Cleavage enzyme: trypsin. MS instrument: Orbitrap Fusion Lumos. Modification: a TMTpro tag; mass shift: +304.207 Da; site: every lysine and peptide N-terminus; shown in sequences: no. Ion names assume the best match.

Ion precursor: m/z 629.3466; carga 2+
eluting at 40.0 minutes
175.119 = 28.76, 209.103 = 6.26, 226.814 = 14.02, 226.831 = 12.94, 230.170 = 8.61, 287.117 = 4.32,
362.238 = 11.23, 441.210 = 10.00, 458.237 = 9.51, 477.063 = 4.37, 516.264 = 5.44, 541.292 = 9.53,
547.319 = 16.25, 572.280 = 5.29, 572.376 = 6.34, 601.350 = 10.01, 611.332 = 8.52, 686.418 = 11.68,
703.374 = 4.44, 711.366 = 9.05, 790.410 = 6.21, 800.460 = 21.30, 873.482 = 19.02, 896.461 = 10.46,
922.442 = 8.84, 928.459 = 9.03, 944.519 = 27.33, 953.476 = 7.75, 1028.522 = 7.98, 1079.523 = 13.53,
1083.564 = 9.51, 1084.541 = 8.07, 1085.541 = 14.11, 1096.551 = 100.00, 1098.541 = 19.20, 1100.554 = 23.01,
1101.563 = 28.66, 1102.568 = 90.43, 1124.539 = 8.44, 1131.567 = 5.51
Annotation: 175.119 (y1+), 800.460 (b5+), 686.418 (b4+), 362.238 (b1+), 896.461 (y8+), 441.210 (y4-NH3+), 458.237 (y4+), 572.376 (b3+), 572.280 (y5+)
Potential peptides:
1. GPLNNPADR | 0.99
Precursor mass error: -0.9 ppm; Order not shown by the fragments: P2-L3, P6-D8